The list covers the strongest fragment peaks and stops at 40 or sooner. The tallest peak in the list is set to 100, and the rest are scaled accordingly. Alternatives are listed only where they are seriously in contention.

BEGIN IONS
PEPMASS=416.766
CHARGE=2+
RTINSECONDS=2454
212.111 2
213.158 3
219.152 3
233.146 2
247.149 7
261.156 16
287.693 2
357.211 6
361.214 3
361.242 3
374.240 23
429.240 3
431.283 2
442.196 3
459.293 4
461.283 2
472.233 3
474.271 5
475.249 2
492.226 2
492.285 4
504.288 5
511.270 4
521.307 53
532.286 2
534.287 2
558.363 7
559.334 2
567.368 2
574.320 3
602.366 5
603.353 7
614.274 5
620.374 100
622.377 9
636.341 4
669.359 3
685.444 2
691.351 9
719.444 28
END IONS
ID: LVVFLNK (confidence 99%)
Chemical formula: C41H69N9O9
Share of listed intensity explained: 70%
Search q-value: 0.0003
Protein match: Elongation factor Tu (tuf, A0A5C6KNL7)
Residues whose order the peaks leave open: N6-K7
Ions assigned:
* 620.374 = y5
* 521.307 = y4
* 719.444 = y6
* 374.240 = y3
* 261.156 = y2
* 603.353 = y5-NH3
* 357.211 = y3-NH3
* 504.288 = y4-NH3
* 474.271 = internal VFLN
* 459.293 = b4
* 213.158 = b2

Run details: The origin of the sample is Phocaeicola dorei CL02T00C15. Sample details: strain: CL02T00C15; medium: SAB+ broth. Protein cleavage by trypsin. Data were collected on timsTOF Pro.